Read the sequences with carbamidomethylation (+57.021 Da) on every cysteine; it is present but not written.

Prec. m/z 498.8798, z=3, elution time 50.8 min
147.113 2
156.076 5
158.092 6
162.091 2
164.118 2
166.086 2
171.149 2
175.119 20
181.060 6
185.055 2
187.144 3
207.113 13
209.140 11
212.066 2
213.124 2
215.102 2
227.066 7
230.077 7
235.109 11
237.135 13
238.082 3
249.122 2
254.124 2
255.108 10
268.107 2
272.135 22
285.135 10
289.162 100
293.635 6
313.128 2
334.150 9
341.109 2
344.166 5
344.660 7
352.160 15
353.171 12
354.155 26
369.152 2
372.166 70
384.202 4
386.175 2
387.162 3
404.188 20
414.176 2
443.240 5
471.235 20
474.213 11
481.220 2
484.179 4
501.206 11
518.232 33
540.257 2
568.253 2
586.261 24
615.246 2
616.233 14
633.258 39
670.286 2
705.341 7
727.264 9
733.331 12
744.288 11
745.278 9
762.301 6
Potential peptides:
#1 YHAENYSPEDNR 98%
Chemical formula: C63H87N19O24 | Monoisotopic mass: 1493.6171 Da | Matched intensity: 42% | Bond coverage: 6 of 11 | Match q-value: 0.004 | Organism: Homo sapiens | Measured neutral mass: 1493.618 Da | Peptide ends: one end was not made by the enzyme
What each peak is:
147.113 2 unassigned
156.076 5 unassigned
158.092 6 y1-17
162.091 2 unassigned
164.118 2 unassigned
166.086 2 unassigned
171.149 2 unassigned
175.119 20 y1
181.060 6 unassigned
185.055 2 unassigned
187.144 3 unassigned
207.113 13 unassigned
209.140 11 unassigned
212.066 2 unassigned
213.124 2 unassigned
215.102 2 unassigned
227.066 7 unassigned
230.077 7 DN internal
235.109 11 unassigned
237.135 13 unassigned
238.082 3 unassigned
249.122 2 unassigned
254.124 2 unassigned
255.108 10 unassigned
268.107 2 unassigned
272.135 22 y2-17
285.135 10 unassigned
289.162 100 y2
293.635 6 unassigned
313.128 2 unassigned
334.150 9 unassigned
341.109 2 unassigned
344.166 5 unassigned
344.660 7 unassigned
352.160 15 unassigned
353.171 12 unassigned
354.155 26 b3-18
369.152 2 unassigned
372.166 70 b3
384.202 4 unassigned
386.175 2 y3-18
387.162 3 y3-17
404.188 20 y3
414.176 2 unassigned
443.240 5 unassigned
471.235 20 unassigned
474.213 11 unassigned
481.220 2 unassigned
484.179 4 unassigned
501.206 11 b4
518.232 33 unassigned
540.257 2 unassigned
568.253 2 unassigned
586.261 24 unassigned
615.246 2 b5
616.233 14 unassigned
633.258 39 unassigned
670.286 2 unassigned
705.341 7 unassigned
727.264 9 unassigned
733.331 12 unassigned
744.288 11 unassigned
745.278 9 unassigned
762.301 6 unassigned

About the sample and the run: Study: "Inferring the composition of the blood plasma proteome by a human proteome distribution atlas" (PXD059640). The origin of the sample is Homo sapiens. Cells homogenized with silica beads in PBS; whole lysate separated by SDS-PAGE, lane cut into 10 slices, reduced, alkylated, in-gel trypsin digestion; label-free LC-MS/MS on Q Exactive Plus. Enzymatic digestion was performed using trypsin. Fragmentation by HCD.